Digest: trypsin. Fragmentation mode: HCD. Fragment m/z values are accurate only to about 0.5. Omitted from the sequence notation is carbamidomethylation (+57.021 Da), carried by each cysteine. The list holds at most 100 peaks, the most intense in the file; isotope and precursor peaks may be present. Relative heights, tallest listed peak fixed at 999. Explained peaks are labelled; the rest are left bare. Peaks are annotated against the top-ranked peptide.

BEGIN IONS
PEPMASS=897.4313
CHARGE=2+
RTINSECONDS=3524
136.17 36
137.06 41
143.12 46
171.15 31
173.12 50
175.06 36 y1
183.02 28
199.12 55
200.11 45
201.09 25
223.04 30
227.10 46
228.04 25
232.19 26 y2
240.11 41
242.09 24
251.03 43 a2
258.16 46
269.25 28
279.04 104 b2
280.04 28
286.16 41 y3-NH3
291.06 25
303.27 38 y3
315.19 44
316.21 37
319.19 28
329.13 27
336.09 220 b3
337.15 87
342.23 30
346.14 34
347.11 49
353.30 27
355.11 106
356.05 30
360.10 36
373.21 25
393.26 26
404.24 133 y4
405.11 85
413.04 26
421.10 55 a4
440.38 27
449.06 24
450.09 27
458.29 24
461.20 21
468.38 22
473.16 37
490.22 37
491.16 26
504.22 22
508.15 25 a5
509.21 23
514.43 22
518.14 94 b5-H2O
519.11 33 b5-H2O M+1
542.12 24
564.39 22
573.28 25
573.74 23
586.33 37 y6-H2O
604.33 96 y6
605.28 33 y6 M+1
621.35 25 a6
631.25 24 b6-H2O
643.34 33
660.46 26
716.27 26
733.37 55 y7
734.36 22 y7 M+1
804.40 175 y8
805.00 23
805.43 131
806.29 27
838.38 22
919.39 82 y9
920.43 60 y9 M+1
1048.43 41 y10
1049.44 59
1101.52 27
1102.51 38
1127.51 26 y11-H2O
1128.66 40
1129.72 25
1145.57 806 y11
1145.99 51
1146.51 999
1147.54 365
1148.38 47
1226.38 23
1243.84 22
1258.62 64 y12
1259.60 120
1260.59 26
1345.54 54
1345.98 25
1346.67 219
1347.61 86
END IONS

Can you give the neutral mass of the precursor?
1792.848 Da, found by subtracting 1.00728 from the m/z and multiplying the difference by 2.

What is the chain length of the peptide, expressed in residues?
Peptide length = 17 residues.

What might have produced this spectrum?
YDGLSLPEDAETVTAGR
ID confidence: 0.99

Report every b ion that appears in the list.
b2 and b3.

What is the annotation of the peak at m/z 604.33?
m/z 604.33 represents y6, namely the last 6 residues (TVTAGR), charge 1+.

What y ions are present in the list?
y1, y2, y3, y4, y6, y7, y8, y9, y10, y11 and y12.

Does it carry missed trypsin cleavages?
Zero missed sites.